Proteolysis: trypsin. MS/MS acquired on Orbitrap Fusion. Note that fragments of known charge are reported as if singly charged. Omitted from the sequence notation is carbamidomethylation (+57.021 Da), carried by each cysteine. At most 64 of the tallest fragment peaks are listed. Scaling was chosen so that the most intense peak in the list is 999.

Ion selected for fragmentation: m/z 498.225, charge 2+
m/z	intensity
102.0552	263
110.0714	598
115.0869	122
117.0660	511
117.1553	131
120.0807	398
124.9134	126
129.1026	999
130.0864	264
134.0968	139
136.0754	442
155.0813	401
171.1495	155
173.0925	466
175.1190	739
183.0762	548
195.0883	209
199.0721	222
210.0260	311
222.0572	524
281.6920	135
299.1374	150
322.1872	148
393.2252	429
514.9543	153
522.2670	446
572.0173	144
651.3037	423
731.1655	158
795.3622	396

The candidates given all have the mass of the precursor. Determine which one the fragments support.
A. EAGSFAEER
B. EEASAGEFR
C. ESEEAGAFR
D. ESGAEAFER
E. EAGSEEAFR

Candidate E: EAGSEEAFR.

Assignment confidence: 99%
Interpreted peaks:
m/z 175.1190: y1
m/z 322.1872: y2
m/z 393.2252: y3
m/z 522.2670: y4
m/z 651.3037: y5
m/z 795.3622: y7
m/z 183.0762: b2-18
m/z 102.0552: a1
m/z 173.0925: a2
m/z 120.0807: imm(F)